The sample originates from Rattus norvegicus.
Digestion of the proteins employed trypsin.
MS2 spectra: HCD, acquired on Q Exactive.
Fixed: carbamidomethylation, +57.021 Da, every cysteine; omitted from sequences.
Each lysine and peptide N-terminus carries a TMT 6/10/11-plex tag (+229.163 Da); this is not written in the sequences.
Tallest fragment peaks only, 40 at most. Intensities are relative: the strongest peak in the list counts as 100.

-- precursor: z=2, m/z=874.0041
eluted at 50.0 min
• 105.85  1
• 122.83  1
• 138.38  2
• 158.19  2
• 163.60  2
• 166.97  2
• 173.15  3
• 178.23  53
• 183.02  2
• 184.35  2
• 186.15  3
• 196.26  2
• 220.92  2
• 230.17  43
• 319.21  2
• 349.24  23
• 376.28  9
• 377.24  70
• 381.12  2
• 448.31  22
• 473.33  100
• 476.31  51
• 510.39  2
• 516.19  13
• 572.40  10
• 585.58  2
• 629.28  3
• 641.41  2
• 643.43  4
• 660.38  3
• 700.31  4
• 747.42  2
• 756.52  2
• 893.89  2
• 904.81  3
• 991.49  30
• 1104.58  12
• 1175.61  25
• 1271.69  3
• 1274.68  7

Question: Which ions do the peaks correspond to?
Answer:
376.28,y(1) +K
473.33,y(2) +P
572.40,y(3) +V
643.43,y(4) +A
756.52,y(5) +L
1271.69,y(10)
377.24,b(1) +F
476.31,b(2) +V
747.42,b(5) +PSS
991.49,b(7) +ED
1104.58,b(8) +L
1175.61,b(9) +A
1274.68,b(10) +V
349.24,a(1)
448.31,a(2)
516.19,PSSED internal
629.28,PSSEDL internal
230.17,whole tag

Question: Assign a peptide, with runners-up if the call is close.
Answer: FVPSSEDLAVPK
Conf.: near certain, 99%

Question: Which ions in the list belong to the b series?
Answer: b1, b2, b5, b7, b8, b9 and b10.

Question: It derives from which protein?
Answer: Melanoma associated antigen (Mutated) 1-like 1 (Pwwp3b, B5DEG0), residues 229 to 240.

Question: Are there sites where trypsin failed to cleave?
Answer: No, none.

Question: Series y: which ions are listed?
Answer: y1, y2, y3, y4, y5 and y10.